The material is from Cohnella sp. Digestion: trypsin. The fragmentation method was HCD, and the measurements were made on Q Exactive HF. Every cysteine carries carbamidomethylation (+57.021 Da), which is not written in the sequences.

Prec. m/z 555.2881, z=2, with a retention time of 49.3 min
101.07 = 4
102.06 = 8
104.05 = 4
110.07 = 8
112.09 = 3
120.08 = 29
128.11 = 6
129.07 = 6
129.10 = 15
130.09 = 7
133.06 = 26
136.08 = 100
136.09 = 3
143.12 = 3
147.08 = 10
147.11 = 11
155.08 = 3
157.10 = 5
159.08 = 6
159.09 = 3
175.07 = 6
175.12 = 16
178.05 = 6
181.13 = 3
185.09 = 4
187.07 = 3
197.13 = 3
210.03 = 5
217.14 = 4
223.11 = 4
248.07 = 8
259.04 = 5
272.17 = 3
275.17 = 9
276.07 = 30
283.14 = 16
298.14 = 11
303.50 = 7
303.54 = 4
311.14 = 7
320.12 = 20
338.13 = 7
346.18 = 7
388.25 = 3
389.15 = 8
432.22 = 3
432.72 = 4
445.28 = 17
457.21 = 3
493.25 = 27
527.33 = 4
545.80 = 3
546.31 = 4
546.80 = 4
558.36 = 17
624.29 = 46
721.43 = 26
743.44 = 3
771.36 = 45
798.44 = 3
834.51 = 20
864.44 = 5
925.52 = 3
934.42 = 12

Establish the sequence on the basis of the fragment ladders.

Since the precursor at m/z 555.2881 has charge 2+, its neutral mass is 1108.562 Da.

y ions: C-terminus first, starting mass water plus a proton (19.018):
y1 147.11: +128.09 = K
y? 275.17: +128.06 = a gap that may be Q, or A + G (this step gives no order)
y? 388.25: +113.08 = L/I
y? 445.28: +57.03 = G
y? 558.36: +113.08 = L/I
y? 721.43: +163.07 = Y
y? 834.51: +113.08 = L/I
Interval from the last y ion to the full peptide (MH+): 275.06 = a gap that may be C(+57.02) + D (this step gives no order)

b ladder as read from the N-terminus, with a proton (1.007) as the base:
b2 276.07: +275.06 = a gap that may be C(+57.02) + D (this step gives no order)
b3 389.15: +113.08 = L/I

What the steps support is [275.06 Da]LYLGL[128.06 Da]K; they leave the rest open. L = Leu or Ile.

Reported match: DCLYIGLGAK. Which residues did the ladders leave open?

275.06 Da is DC(cam), whose residues add up to 275.058.
128.06 Da is GA, whose residues add up to 128.059.
Calculated mass 1108.559 Da; observed 1108.562 Da.

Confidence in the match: confident, 99%
Peaks accounted for: 147.11 is y1 +K, 275.17 is y3 +GA, 388.25 is y4 +L, 445.28 is y5 +G, 558.36 is y6 +I, 721.43 is y7 +Y, 834.51 is y8 +L, 276.07 is b2 +DC, 389.15 is b3 +L, 129.10 is y1-H2O, 130.09 is y1-NH3, 248.07 is a2, 136.08 is Imm-Y
Probable co-eluting peptide: SSYFMFNGR, charge 2, m/z 554.75; its peaks: 175.07 is b2, 175.12 is y1, 338.13 is b3, 493.25 is y4, 624.29 is y5, 771.36 is y6, 934.42 is y7